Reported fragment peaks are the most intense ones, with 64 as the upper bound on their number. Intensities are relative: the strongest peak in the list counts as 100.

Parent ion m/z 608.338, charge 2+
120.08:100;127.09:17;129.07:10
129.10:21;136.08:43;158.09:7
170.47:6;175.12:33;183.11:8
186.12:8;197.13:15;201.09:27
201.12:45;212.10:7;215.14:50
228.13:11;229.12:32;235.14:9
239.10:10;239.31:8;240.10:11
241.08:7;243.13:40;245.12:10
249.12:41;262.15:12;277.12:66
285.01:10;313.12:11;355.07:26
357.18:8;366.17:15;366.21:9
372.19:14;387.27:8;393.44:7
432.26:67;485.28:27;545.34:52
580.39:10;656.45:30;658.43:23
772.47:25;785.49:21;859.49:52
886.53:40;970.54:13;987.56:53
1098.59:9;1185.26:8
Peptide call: VEQSNLLGLSR
Certainty: almost certain
Mods: none | Molecular formula: C51H90N16O18 | Intensity explained: 39% | Bonds covered: 8 of 10 | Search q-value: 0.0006 | Protein match: UBA domain-containing protein (PTSG_09002, F2ULX5) | Organism: Salpingoeca rosetta | Observed mass: 1214.661 Da | Order not shown by the fragments: V1-E2, G8-L9
Ions assigned: 175.12 -> y1; 262.15 -> y2; 432.26 -> y4; 545.34 -> y5; 658.43 -> y6; 772.47 -> y7; 859.49 -> y8; 987.56 -> y9; 229.12 -> b2; 357.18 -> b3; 158.09 -> y1-NH3; 245.12 -> y2-NH3; 970.54 -> y9-NH3; 485.28 -> y9-H2O²⁺; 1098.59 -> y10-H2O; 201.12 -> a2

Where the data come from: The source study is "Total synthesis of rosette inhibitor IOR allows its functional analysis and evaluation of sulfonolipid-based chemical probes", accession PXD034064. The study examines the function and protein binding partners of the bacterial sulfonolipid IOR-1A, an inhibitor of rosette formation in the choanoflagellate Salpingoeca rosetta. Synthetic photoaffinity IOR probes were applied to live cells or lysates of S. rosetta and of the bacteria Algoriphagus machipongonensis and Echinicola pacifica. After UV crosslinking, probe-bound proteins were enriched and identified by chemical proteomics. Protease for the digest: trypsin.